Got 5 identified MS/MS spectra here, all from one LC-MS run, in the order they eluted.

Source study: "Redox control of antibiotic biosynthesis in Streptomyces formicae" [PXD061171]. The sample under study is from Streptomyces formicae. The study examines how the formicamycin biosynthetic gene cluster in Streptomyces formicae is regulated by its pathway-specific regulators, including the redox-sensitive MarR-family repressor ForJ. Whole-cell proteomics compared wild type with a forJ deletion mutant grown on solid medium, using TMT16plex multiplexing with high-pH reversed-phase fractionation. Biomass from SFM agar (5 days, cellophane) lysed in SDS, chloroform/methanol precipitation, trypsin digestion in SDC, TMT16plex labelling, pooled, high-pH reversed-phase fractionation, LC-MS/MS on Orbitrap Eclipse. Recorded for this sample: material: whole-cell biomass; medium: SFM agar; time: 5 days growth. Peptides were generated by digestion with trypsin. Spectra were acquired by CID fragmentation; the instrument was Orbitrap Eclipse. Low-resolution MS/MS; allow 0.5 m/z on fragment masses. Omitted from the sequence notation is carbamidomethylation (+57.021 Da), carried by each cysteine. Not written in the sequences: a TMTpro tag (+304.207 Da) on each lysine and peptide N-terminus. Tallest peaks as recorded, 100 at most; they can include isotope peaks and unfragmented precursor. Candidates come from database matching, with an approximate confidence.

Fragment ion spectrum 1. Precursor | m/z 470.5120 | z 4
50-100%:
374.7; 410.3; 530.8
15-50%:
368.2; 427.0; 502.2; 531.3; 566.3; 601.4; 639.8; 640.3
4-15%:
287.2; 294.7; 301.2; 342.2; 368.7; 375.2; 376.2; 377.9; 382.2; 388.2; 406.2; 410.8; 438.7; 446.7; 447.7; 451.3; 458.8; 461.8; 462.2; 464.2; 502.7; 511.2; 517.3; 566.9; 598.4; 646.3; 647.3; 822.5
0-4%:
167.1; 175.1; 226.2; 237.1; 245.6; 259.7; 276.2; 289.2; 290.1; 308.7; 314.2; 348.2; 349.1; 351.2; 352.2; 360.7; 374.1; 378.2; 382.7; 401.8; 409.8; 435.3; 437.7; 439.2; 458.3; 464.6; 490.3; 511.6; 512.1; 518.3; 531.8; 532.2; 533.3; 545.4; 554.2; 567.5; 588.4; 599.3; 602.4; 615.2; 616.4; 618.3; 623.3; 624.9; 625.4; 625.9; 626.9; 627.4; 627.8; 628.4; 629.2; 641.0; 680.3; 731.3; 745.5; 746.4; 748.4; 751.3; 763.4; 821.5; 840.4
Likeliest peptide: APQFAGGGVVHGPQPR
Match probability: 90%
Other possibilities: none in contention
Error: +0.2 ppm
Cleavages seen: 4 of 15
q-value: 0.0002
Explained peaks: 301.2 is b3²⁺; 374.7 is b4²⁺; 376.2 is b1; 410.3 is b5²⁺; 427.0 is y13³⁺; 502.2 is y10²⁺ or y15³⁺; 530.8 is y11²⁺; 566.3 is y12²⁺; 601.4 is b3; 602.4 is b3+i; 639.8 is y13²⁺; 748.4 is b4

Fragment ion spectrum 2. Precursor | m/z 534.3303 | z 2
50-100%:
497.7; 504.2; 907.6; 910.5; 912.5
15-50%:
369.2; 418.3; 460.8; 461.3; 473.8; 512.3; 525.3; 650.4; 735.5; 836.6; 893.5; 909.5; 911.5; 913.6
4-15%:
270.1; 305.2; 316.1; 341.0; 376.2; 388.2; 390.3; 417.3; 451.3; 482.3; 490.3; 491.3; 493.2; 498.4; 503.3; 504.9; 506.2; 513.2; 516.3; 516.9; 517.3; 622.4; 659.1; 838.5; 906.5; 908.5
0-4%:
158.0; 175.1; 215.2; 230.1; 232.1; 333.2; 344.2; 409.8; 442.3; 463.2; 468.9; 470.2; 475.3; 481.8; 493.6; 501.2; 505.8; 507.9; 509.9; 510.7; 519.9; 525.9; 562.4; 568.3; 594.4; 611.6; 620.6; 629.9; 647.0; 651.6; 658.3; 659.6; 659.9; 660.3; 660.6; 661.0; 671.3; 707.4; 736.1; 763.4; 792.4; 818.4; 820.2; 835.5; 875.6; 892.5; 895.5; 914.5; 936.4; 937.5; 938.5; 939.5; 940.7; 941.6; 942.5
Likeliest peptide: LGFLTGR
Match probability: 90%
Other possibilities: none in contention
Error: +0.1 ppm
Cleavages seen: 6 of 6
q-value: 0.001
Explained peaks: 175.1 is y1; 333.2 is y3; 390.3 is a1; 418.3 is b1; 475.3 is b2; 525.3 is parent-H2O²⁺; 622.4 is b3; 650.4 is y6; 735.5 is b4; 836.6 is b5; 875.6 is b6-H2O; 893.5 is b6

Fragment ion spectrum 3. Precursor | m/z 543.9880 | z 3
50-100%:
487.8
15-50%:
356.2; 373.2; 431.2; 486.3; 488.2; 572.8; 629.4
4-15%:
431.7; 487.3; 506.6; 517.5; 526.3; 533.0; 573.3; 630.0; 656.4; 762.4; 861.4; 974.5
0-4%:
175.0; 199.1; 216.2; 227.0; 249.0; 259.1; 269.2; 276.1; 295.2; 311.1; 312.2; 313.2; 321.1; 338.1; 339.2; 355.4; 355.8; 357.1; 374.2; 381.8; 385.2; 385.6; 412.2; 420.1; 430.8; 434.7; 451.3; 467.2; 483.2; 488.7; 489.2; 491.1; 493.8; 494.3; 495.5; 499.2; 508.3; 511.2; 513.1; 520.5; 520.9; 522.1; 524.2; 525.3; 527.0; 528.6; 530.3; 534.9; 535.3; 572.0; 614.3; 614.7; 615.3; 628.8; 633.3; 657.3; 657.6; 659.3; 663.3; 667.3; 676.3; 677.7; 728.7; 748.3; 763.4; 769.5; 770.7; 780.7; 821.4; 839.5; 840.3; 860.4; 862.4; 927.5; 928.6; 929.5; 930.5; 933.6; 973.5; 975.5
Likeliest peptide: GADDVVLLGIPTR
Match probability: 99%
Other possibilities: none in contention
Error: -0.0 ppm
Cleavages seen: 6 of 12
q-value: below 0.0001
Explained peaks: 175.0 is y1; 356.2 is y3-NH3; 357.1 is y3-NH3+i; 373.2 is y3; 374.2 is y3+i; 431.2 is b6²⁺; 486.3 is y4; 487.8 is b7²⁺; 525.3 is y5-H2O; 526.3 is y5-NH3; 535.3 is b8-H2O²⁺; 572.8 is b9²⁺; 629.4 is b10²⁺; 656.4 is y6; 657.3 is y6+i; 762.4 is b5; 763.4 is b5+i; 769.5 is y7; 861.4 is b6; 862.4 is b6+i; 974.5 is b7; 975.5 is b7+i

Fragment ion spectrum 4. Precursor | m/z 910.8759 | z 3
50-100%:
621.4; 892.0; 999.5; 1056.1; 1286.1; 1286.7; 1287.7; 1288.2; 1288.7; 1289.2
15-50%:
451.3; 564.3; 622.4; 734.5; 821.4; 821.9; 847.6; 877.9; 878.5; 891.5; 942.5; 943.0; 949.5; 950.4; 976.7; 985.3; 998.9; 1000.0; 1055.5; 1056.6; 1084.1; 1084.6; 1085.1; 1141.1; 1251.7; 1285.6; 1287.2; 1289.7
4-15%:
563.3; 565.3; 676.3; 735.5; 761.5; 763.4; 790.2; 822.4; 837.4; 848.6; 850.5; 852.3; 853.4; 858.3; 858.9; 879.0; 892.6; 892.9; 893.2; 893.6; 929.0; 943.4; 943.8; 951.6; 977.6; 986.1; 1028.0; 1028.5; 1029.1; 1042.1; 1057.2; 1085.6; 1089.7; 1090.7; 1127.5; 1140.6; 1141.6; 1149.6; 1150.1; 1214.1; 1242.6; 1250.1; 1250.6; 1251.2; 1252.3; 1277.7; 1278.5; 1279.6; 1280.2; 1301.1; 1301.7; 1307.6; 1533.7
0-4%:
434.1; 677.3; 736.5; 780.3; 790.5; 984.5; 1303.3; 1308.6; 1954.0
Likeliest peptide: EELSGEPYKLELIGLK
Match probability: 99%
Other possibilities: none in contention
Error: +0.8 ppm
Cleavages seen: 13 of 15
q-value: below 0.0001
Explained peaks: 434.1 is b1; 451.3 is y1; 563.3 is b2; 564.3 is y2; 565.3 is y2+i; 621.4 is y3; 622.4 is y3+i; 676.3 is b3; 677.3 is b3+i; 734.5 is y4; 735.5 is y4+i; 761.5 is y8²⁺; 763.4 is b4; 821.9 is b9²⁺; 847.6 is y5; 848.6 is y5+i; 878.5 is b10²⁺; 892.0 is y10²⁺; 943.0 is b11²⁺; 949.5 is b6; 950.4 is b6+i; 976.7 is y6; 977.6 is y6+i; 984.5 is y12²⁺; 999.5 is b12²⁺; 1028.0 is y13²⁺; 1056.1 is b13²⁺; 1084.1 is b14²⁺; 1085.1 is y14²⁺; 1089.7 is y7; 1090.7 is y7+i; 1141.1 is b15²⁺; 1149.6 is y15²⁺

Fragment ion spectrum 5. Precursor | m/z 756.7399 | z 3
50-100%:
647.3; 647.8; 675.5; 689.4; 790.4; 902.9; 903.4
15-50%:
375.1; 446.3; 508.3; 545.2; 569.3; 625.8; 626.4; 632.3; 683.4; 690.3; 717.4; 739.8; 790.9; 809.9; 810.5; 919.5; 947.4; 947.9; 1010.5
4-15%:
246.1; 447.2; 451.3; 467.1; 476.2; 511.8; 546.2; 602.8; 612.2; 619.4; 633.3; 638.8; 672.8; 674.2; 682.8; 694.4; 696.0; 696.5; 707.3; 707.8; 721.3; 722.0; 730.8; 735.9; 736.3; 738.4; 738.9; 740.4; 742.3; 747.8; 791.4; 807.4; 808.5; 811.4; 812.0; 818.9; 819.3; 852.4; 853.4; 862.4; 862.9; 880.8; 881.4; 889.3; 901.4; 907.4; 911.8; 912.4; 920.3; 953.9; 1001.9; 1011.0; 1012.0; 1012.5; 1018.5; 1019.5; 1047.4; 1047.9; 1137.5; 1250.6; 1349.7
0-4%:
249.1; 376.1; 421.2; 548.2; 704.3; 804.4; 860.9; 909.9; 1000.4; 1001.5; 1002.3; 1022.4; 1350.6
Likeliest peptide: AEVISFADLVETGSVAEAR
Match probability: 99%
Other possibilities: none in contention
Error: +0.4 ppm
Cleavages seen: 12 of 18
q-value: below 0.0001
Explained peaks: 246.1 is y2; 375.1 is y3; 376.1 is y3+i; 446.3 is y4; 447.2 is y4+i; 451.3 is y9-H2O²⁺; 545.2 is y5; 546.2 is y5+i; 625.8 is b9²⁺; 632.3 is y6; 633.3 is y6+i; 675.5 is b10²⁺; 689.4 is y7; 690.3 is y7+i; 717.4 is b4; 739.8 is b11²⁺; 790.4 is y8; 790.9 is b12²⁺; 804.4 is b5; 809.9 is b13-H2O²⁺; 862.4 is b14²⁺; 901.4 is y9-H2O; 902.9 is b15-H2O²⁺; 912.4 is b15²⁺; 919.5 is y9; 920.3 is y9+i; 947.9 is b16²⁺; 1001.5 is y10-NH3; 1018.5 is y10; 1019.5 is y10+i; 1137.5 is b8; 1250.6 is b9; 1349.7 is b10; 1350.6 is b10+i